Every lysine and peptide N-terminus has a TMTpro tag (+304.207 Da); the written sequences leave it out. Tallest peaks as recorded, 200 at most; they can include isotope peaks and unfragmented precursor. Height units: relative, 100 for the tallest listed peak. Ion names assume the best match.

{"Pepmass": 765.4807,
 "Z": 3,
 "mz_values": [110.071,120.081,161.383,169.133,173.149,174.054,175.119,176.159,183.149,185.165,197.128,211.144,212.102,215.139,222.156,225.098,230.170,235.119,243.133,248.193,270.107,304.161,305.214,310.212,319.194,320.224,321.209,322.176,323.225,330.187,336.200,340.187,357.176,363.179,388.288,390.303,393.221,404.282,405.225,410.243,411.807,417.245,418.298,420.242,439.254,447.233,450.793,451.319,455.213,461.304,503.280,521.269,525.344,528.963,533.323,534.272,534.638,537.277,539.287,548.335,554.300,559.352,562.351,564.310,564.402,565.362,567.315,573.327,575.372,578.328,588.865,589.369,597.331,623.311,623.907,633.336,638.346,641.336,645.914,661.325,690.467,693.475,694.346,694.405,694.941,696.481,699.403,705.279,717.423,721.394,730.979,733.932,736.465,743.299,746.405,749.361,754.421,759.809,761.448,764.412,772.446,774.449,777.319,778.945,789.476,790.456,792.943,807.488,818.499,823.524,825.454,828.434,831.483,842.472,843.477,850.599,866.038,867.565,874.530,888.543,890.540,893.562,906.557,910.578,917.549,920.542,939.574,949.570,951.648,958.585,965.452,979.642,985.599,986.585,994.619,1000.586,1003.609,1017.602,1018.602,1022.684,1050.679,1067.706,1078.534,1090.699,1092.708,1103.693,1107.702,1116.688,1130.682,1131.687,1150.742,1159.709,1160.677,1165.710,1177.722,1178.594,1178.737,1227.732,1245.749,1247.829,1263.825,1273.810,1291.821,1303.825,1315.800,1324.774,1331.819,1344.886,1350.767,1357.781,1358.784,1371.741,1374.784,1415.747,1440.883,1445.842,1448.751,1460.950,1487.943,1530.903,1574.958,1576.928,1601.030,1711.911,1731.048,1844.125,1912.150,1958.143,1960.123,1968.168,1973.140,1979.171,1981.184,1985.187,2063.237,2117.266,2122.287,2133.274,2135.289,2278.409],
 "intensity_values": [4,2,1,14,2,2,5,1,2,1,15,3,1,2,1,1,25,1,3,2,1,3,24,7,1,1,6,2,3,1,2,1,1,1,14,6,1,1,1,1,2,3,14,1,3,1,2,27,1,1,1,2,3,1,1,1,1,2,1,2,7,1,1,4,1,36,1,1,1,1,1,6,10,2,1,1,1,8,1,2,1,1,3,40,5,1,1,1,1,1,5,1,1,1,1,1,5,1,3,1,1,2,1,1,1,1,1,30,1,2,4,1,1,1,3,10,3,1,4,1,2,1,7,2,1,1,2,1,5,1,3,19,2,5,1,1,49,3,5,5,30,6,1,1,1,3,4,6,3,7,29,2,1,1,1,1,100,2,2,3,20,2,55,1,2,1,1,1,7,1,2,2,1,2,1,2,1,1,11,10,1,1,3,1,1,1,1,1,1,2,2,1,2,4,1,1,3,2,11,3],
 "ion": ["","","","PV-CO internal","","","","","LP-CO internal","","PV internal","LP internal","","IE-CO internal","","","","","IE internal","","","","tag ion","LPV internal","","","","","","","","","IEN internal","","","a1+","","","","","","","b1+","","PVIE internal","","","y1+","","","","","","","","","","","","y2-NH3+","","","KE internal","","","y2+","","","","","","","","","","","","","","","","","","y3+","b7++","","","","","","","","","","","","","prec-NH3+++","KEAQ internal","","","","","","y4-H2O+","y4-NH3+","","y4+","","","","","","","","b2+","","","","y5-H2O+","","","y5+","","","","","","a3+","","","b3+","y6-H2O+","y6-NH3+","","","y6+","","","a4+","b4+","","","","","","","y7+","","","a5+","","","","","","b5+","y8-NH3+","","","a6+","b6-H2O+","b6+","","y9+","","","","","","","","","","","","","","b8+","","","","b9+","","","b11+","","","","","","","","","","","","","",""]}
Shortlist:
1. LKEAQLPVIENK (prob. 99%)
Calculated monoisotopic mass: 2293.4191 Da
Matched intensity: 63%
Species: Mus musculus
Observed mass: 2293.420 Da
Residues the ladder does not order: none

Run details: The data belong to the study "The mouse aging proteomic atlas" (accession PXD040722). The biological source of the sample is Mus musculus. Sample conditions: strain: C57BL/6J; genotype: wild type; mixed in run: ages 6, 15, 24 and 30 months. Protease for the digest: trypsin. These spectra were measured on Orbitrap Fusion Lumos.